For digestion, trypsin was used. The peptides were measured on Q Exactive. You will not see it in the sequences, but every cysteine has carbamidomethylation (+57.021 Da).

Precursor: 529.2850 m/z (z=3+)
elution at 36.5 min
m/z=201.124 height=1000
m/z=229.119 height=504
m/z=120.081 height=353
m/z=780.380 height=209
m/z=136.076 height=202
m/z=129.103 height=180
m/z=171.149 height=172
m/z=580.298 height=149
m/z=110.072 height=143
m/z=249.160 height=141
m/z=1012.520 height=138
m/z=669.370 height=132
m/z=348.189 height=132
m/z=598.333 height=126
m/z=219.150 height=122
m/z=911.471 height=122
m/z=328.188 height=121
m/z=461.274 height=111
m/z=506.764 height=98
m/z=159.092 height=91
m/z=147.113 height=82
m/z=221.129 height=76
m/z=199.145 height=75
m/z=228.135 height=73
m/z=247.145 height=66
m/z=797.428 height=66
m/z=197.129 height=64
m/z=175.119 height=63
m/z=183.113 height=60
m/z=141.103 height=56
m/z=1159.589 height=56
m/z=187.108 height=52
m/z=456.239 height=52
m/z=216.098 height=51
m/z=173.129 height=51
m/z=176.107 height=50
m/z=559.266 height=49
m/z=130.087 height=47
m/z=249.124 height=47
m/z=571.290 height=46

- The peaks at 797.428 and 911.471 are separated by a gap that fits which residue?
  The gap equals 114.043 and corresponds to asparagine (N), which has a residue mass of 114.043.

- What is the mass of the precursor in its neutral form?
  Result 1584.833 Da; calc: (m/z − 1.00728) × 3.

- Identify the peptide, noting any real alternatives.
  DLVVFTNQAHLGSGK
Confidence in the match: high
Next best: -

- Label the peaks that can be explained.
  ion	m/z
y1+	147.113
y4+	348.189
y5+	461.274
y6+	598.333
y7+	669.370
y8+	797.428
y9+	911.471
y9++	456.239
y10+	1012.520
y10++	506.764
y11+	1159.589
y11++	580.298
b2+	229.119
b3+	328.188
y1-H2O+	129.103
y1-NH3+	130.087
y2-NH3+	187.108
y11-H2O++	571.290
a2+	201.124
int VV-CO	171.149
int VV	199.145
int TN	216.098
int VF-CO	219.150
int FT-CO	221.129
int VF	247.145
int FT	249.124
imm. H	110.072
imm. F	120.081

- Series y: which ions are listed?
  y1, y4, y5, y6, y7, y8, y9, y10 and y11.

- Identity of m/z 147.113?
  For m/z 147.113, the assignment is y1+: the last residue (K), charge 1+.

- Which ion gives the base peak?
  The peak at m/z 201.124 belongs to a2+, i.e. the first 2 residues (DL), charge 1+, minus CO.